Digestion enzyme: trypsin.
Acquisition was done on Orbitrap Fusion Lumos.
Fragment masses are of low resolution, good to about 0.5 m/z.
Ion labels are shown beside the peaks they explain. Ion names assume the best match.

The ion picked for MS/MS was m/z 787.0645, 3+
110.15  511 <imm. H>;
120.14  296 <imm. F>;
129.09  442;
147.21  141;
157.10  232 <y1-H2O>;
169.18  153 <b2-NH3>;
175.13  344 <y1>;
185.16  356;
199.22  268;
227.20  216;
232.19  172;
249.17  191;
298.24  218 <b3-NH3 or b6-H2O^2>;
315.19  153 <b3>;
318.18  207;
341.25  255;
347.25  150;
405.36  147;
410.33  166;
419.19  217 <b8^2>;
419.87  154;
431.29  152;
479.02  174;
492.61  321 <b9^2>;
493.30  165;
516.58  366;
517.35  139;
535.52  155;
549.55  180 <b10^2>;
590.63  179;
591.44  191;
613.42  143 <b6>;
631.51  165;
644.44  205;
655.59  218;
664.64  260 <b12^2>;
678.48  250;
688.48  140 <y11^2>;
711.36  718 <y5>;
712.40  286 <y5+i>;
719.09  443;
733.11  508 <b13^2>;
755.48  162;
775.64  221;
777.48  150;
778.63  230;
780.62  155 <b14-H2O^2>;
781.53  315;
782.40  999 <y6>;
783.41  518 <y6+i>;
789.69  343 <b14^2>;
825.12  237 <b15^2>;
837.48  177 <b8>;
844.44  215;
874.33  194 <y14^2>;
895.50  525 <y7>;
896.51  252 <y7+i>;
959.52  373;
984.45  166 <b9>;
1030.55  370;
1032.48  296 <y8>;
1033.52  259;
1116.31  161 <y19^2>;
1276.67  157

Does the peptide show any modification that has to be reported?
No modification to report.

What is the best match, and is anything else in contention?
KGEQGISHFITEHIAPFYER
Certainty: secure, 99%